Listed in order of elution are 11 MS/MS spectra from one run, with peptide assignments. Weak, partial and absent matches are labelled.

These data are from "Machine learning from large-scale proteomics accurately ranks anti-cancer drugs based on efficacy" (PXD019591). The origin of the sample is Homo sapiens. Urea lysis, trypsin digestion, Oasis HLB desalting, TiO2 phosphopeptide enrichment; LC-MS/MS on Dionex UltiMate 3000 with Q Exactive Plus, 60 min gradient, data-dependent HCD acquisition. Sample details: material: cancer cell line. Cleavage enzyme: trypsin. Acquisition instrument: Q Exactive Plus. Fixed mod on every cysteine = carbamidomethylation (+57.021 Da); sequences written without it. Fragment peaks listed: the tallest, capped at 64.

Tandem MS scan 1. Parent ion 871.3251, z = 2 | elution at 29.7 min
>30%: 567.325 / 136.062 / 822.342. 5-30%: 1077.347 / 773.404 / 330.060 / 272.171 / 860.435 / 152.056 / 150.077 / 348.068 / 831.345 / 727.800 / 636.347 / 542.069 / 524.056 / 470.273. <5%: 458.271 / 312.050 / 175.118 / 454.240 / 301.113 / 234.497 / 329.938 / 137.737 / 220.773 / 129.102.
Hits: {"GDQCCYSHS(ph)PPTPR": "very high, 99%"}
Protein: tRNA (guanine(26)-N(2))-dimethyltransferase (TRMT1, Q9NXH9); Residues: 617-630; Order not shown by the fragments: G1-Q3, C4-S9, P11-T12
Ions assigned:
175.118,y1
272.171,y2
470.273,y4
567.325,y5
301.113,b3
636.347,y6-H3PO4
773.404,y7-H3PO4
860.435,y8-H3PO4
1077.347,b9-H3PO4
822.342,p-H3PO4²⁺

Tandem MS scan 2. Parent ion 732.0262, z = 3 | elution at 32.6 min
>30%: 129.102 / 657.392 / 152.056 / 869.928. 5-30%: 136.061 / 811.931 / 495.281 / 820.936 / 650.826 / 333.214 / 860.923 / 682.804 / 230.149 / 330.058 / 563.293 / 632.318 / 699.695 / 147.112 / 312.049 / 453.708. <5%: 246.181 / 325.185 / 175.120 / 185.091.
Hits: {"KTKPPRPDS(ph)PATT(ph)PNISVK": "moderate, 65%", "KTKPPRPDS(ph)PAT(ph)TPNISVK": "very low, 20%"}
Localization is not certain.
Protein: ETS-related transcription factor Elf-1 (ELF1, P32519); Residues: 179-197
Ions assigned under the best match:
147.112,y1
246.181,y2
333.214,y3
657.392,y6
230.149,b2
129.102,y1-H2O
869.928,y16-H3PO4²⁺
495.281,b9-H3PO4²⁺
325.185,int. PNI
563.293,int. PPRPD

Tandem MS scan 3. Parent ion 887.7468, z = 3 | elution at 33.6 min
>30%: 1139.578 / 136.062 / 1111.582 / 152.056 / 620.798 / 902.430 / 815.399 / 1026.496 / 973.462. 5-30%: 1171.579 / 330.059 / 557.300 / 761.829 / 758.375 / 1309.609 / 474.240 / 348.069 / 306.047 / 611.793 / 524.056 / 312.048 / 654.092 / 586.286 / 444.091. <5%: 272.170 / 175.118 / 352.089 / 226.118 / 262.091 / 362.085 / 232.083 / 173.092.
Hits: {"ATASPRPSSGNIPSS(ph)PTASGGGSPTSPR": "moderate, 80%", "ATASPRPSSGNIPS(ph)SPTASGGGSPTSPR": "very low, 10%"}
Localization is not certain.
Protein: Bridging integrator 2 (BIN2, Q9UBW5); Residues: 422-449
Ions assigned under the best match:
175.118,y1
272.170,y2
557.300,y5
758.375,y8
815.399,y9
902.430,y10
973.462,y11
1171.579,y13
586.286,y13²⁺
761.829,y16²⁺
173.092,b2
1026.496,b11
1139.578,b12
620.798,y14-H3PO4²⁺
226.118,b3-H2O
1111.582,a12
352.089,int. PSS(ph)

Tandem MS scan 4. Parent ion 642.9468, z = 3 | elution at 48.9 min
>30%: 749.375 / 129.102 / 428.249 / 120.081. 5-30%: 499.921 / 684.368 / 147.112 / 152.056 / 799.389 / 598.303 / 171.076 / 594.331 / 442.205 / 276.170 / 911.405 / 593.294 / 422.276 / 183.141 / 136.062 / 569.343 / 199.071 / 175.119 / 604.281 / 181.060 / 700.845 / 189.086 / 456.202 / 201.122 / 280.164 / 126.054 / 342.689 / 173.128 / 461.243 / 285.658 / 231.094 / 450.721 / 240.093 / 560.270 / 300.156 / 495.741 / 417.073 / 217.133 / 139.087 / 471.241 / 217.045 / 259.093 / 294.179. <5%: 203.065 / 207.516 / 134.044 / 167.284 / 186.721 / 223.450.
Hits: {"ESDPFRGS(ph)ATDDFFKK": "high, 85%", "ESDPFRGSAT(ph)DDFFKK": "very low, 10%"}
Localization is not certain.
Protein: Epidermal growth factor receptor substrate 15-like 1 (EPS15L1, Q9UBC2); Residues: 665-680; Order not shown by the fragments: E1-A9, F14-K15
Ions assigned under the best match:
147.112,y1
422.276,y3
569.343,y4
684.368,y5
342.689,y5²⁺
799.389,y6
450.721,y7²⁺
129.102,y1-H2O
700.845,y12-H3PO4²⁺
749.375,y13-H3PO4²⁺
199.071,b2-H2O
189.086,a2
120.081,Imm-F

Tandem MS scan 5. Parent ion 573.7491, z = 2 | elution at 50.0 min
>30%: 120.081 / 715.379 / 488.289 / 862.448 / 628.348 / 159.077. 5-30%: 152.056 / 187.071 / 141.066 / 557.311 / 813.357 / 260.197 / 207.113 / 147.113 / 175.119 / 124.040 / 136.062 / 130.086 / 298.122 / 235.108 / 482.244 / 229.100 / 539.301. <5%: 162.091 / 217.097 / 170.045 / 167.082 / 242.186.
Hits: {"GEFSAS(ph)PMLK": "very high, 99%"}
Protein: Serine/arginine repetitive matrix protein 2 (SRRM2, Q9UQ35); Residues: 1119-1128; Order not shown by the fragments: G1-E2, S4-S6, P7-M8
Ions assigned:
147.113,y1
260.197,y2
488.289,y4
813.357,y7
187.071,b2
130.086,y1-NH3
242.186,y2-H2O
557.311,y5-H3PO4
628.348,y6-H3PO4
715.379,y7-H3PO4
862.448,y8-H3PO4
159.077,a2
207.113,int. FS-CO
217.097,int. FS-H2O
229.100,int. PM
235.108,int. FS
120.081,Imm-F

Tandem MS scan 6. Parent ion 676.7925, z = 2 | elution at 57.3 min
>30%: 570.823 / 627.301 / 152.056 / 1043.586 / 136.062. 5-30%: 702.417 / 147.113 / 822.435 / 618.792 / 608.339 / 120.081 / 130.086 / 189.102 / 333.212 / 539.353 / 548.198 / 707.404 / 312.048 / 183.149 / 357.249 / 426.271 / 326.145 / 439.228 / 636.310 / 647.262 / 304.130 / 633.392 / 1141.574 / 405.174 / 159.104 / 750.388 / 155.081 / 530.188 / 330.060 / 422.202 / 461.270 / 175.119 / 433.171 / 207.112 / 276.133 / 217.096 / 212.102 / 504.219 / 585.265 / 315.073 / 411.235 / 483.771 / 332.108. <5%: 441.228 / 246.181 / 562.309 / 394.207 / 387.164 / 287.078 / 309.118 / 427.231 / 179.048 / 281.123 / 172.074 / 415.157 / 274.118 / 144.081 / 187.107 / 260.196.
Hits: {"S(ph)FSEDVFQSVK": "high, 95%"}
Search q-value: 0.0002; Protein: A-kinase anchor protein 11 (AKAP11, Q9UKA4); Residues: 18-28; Order not shown by the fragments: S1-F2, S3-E4
Ions assigned:
147.113,y1
246.181,y2
333.212,y3
461.270,y4
608.339,y5
707.404,y6
822.435,y7
315.073,b2
130.086,y1-NH3
217.096,b2-H3PO4
304.130,b3-H3PO4
433.171,b4-H3PO4
548.198,b5-H3PO4
647.262,b6-H3PO4
287.078,a2
332.108,int. SED
120.081,Imm-F

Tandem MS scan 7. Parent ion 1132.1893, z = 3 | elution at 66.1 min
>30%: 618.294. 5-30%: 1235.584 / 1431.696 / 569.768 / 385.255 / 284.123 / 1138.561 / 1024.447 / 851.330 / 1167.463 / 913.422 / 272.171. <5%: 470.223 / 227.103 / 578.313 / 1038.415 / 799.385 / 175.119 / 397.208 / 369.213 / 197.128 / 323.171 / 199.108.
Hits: {"LTDPKEDPIY(ph)DEPEGLAPVPPQGLY(ph)DLPR": "moderate, 80%", "LT(ph)DPKEDPIYDEPEGLAPVPPQGLY(ph)DLPR": "very low, 10%"}
Localization is not certain.
Protein: Docking protein 1 (DOK1, Q99704); Residues: 353-381
Ions assigned under the best match:
175.119,y1
272.171,y2
385.255,y3
913.422,y7
569.768,y9²⁺
1235.584,y10
618.294,y10²⁺
1431.696,y12
799.385,b7
1024.447,y8-NH3
197.128,b2-H2O
199.108,int. EP-CO
227.103,int. EP
284.123,int. PEG
323.171,int. PPQ
397.208,int. PEGL
470.223,int. DPKE

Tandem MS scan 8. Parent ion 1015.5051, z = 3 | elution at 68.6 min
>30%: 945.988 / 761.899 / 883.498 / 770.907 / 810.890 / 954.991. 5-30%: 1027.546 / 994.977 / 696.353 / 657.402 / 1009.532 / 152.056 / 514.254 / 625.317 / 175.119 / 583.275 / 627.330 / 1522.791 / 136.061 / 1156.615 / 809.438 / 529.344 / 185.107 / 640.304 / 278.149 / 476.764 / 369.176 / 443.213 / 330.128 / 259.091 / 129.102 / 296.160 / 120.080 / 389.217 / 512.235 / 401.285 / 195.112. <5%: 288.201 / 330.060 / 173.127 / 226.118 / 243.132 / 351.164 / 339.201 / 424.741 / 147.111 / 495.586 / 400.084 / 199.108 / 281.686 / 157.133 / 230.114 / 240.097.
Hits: {"ALEEALSIQTPPSSPPTAFGS(ph)PEGAGALLR": "high, 85%", "ALEEALSIQTPPSSPPT(ph)AFGSPEGAGALLR": "very low, 5%"}
Localization is not certain.
Protein: TNFAIP3-interacting protein 1 (TNIP1, Q15025); Residues: 422-451; Order not shown by the fragments: A1-E4, S7-T10, P11-S14, P15-S21, P22-E23, G24-A25, G26-A27
Ions assigned under the best match:
175.119,y1
288.201,y2
401.285,y3
529.344,y5
657.402,y7
883.498,y9
810.890,y16²⁺
994.977,y20²⁺
443.213,b4
514.254,b5
627.330,b6
476.764,y10-H3PO4²⁺
1009.532,y11-H3PO4
1156.615,y12-H3PO4
1522.791,y16-H3PO4
761.899,y16-H3PO4²⁺
945.988,y20-H3PO4²⁺
296.160,b3-H2O
696.353,b7-H2O
809.438,b8-H2O
157.133,a2
195.112,int. PP
199.108,int. TP
230.114,int. QT
243.132,int. LE
259.091,int. EE
330.128,int. EEA
369.176,int. PPSS
120.080,Imm-F

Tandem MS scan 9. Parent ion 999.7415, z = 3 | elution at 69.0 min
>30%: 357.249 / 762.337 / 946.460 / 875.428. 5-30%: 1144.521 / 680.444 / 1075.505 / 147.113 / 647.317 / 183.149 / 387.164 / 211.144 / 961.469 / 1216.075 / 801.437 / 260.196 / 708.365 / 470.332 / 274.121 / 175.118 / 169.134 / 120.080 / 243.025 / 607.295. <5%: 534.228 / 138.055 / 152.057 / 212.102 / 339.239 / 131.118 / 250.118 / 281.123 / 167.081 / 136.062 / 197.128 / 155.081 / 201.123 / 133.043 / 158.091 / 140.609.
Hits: {"RDDFLDLAES(ph)PNAS(ph)DTECSDEIPLK": "moderate, 65%", "RDDFLDLAES(ph)PNASDT(ph)ECSDEIPLK": "very low, 25%"}
Localization is not certain.
Protein: GRAM domain-containing protein 4 (GRAMD4, Q6IC98); Residues: 15-39
Ions assigned under the best match:
147.113,y1
260.196,y2
357.249,y3
470.332,y4
801.437,y7
961.469,y8
387.164,b3
534.228,b4
647.317,b5
762.337,b6
875.428,b7
946.460,b8
1075.505,b9
339.239,y3-H2O
1144.521,b10-H3PO4
183.149,int. IP-CO
211.144,int. IP
212.102,int. PN
120.080,Imm-F
133.043,Imm-C(cam)

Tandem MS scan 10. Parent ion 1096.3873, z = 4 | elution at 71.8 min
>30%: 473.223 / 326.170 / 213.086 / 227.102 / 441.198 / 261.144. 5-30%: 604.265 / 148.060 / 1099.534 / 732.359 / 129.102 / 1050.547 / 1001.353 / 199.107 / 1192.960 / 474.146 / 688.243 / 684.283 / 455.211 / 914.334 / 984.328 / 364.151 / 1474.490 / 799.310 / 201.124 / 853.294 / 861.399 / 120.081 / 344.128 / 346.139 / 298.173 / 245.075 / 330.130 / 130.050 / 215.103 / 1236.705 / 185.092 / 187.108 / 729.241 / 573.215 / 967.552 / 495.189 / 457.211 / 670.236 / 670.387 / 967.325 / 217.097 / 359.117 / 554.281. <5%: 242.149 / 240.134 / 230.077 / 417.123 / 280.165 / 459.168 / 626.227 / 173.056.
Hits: {"FSEMM(ox)NNMGGDEDVDLPEVDGADDDS(ph)QDS(ph)DDEKMPDLE": "low, 45%", "FSEMMNNM(ox)GGDEDVDLPEVDGADDDS(ph)QDS(ph)DDEKMPDLE": "low, 40%"}
Localization is not certain.
Protein: Prostaglandin E synthase 3 (PTGES3, Q15185); Residues: 123-160
Ions assigned under the best match:
148.060,y1
261.144,y2
473.223,y4
604.265,y5
732.359,y6
861.399,y7
364.151,b3
495.189,b4
1001.353,b8
1474.490,b13
130.050,y1-H2O
455.211,y4-H2O
217.097,b2-H2O
346.139,b3-H2O
984.328,b8-NH3
230.077,int. GGD
326.170,int. DLP
330.130,int. DVD
344.128,int. MPD
359.117,int. GGDE
417.123,int. GDED
441.198,int. PEVD
457.211,int. MPDL
459.168,int. DEDV
120.081,Imm-F

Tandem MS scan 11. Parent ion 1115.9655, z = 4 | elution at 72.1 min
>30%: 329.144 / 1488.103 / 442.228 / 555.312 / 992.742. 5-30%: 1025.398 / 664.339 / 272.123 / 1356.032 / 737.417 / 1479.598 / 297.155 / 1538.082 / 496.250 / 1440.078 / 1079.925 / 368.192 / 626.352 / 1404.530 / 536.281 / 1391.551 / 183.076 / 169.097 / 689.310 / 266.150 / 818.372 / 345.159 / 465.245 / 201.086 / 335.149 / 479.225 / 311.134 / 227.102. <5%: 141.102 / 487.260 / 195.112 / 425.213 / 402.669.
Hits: {"(ac)-SAAGLLAPAPAQAGAPPAPEY(ph)YPEEDEELESAEDDERS(ph)CR": "low, 45%", "(ac)-SAAGLLAPAPAQAGAPPAPEYY(ph)PEEDEELESAEDDERS(ph)CR": "very low, 30%", "(ac)-SAAGLLAPAPAQAGAPPAPEYYPEEDEELES(ph)AEDDERS(ph)CR": "very low, 10%"}
Localization is not certain.
Protein: Sin3 histone deacetylase corepressor complex component SDS3 (SUDS3, Q9H7L9); Residues: 2-41
Ions assigned under the best match:
335.149,y2
201.086,b2
272.123,b3
329.144,b4
442.228,b5
555.312,b6
626.352,b7
689.310,y5-H3PO4
345.159,y5-H3PO4²⁺
402.669,y6-H3PO4²⁺
183.076,b2-H2O
311.134,b4-H2O
141.102,int. AP-CO
169.097,int. AP
195.112,int. PP
227.102,int. PE
266.150,int. PAP
297.155,int. PAQ
368.192,int. APAQ
425.213,int. PAQAG
465.245,int. PAPAQ
496.250,int. PAQAGA
536.281,int. PAPAQA